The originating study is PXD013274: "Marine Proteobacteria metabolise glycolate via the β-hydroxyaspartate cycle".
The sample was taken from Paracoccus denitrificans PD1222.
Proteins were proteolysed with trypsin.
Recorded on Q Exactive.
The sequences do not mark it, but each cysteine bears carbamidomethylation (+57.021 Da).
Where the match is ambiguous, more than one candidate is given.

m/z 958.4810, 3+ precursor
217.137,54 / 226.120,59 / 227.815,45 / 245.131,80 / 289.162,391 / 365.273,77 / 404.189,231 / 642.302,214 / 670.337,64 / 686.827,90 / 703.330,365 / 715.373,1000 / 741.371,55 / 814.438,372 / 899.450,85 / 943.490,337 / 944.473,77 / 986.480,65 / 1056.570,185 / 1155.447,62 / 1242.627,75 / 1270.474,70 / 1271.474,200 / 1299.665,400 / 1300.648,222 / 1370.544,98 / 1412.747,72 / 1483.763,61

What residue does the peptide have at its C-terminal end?
R, that is, arginine.

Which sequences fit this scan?
1) MLACQVPVSMTTAALGGEIEVPTIDGGR - 0.99

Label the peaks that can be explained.
289.162 [y3+] | 404.189 [y4+] | 715.373 [y7+] | 814.438 [y8+] | 943.490 [y9+] | 1056.570 [y10+] | 1242.627 [y12+] | 1299.665 [y13+] | 1412.747 [y14+] | 1483.763 [y15+] | 944.473 [y19++] | 245.131 [b2+] | 703.330 [b6+] | 899.450 [b8+] | 986.480 [b9+] | 217.137 [a2+]

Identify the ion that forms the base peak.
Assignment for m/z 715.373: y7+, i.e. the last 7 residues (PTIDGGR), charge 1+.

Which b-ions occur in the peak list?
b2, b6, b8 and b9.